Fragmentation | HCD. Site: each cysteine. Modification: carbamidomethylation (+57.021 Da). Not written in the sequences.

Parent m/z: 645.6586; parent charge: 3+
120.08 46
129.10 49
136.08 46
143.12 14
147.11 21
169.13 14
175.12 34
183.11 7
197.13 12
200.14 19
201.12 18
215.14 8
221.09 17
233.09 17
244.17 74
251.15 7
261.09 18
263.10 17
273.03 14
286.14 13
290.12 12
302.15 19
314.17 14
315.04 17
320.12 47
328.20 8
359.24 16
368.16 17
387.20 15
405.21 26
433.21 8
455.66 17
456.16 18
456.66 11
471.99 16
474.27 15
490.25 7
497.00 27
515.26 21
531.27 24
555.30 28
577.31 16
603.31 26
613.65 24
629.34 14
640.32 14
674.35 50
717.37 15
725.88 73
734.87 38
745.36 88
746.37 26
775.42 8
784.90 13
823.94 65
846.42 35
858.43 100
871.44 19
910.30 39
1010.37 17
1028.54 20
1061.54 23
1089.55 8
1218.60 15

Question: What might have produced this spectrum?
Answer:
1) YGFVHIEDKTAAEDAIR, 99%

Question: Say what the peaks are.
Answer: y6 = 674.35, imm. Y = 136.08, imm. F = 120.08, y13(2+) = 734.87, b7 = 846.42, y1 = 175.12, y5 = 603.31, a9 = 1061.54, b3 = 368.16, b2 = 221.09, y3 = 359.24, y11 = 1218.60, y4 = 474.27, b6 = 717.37, b9 = 1089.55